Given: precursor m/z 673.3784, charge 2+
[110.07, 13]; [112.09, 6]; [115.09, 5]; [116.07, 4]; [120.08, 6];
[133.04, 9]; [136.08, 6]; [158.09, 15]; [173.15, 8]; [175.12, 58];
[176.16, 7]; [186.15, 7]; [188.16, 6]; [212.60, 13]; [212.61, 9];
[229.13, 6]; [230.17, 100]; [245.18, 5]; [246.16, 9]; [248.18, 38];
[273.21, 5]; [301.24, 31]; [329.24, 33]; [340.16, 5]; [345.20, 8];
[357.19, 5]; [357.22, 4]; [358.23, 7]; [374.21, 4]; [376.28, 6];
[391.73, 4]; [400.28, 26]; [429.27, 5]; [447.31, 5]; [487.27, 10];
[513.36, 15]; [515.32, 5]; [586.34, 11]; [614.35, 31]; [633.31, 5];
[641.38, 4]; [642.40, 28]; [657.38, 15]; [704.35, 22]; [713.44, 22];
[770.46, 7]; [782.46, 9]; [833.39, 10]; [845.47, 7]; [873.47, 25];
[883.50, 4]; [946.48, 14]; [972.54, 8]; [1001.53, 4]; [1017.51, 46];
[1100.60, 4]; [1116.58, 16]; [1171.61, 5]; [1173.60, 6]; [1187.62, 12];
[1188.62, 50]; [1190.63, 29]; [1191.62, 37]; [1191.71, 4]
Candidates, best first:
  (+229.16)-VALEAC(+57.02)VQAR - 0.99
Modified residues: a TMT 6/10/11-plex tag on the N-terminus and carbamidomethylation on C6
Molecular formula: C54[13C]4H101N16[15N]O17S
Error: +2.7 ppm
Bond coverage: 9 of 9
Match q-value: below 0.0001
Source protein: Ribulose bisphosphate carboxylase large chain (cbbL, Q31NB3)
Location: 419-428
Taxon: Synechococcus elongatus
Residues whose order the peaks leave open: none
Interpreted peaks: 112.09 imm R-NH3, 133.04 imm C(cam), 158.09 y1-NH3, 175.12 y1, 229.13 y2-NH3, 230.17 tag ion, 246.16 y2, 301.24 a1, 329.24 b1, 357.19 y3-NH3, 374.21 y3, 400.28 b2, 513.36 b3, 633.31 y5, 642.40 b4, 704.35 y6, 713.44 b5, 833.39 y7, 845.47 a6, 873.47 b6, 946.48 y8, 972.54 b7, 1017.51 y9, 1100.60 b8

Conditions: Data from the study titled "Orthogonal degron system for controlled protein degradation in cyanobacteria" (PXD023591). Species: Synechococcus elongatus PCC 7942 = FACHB-805. The peptides come from proteins digested with trypsin.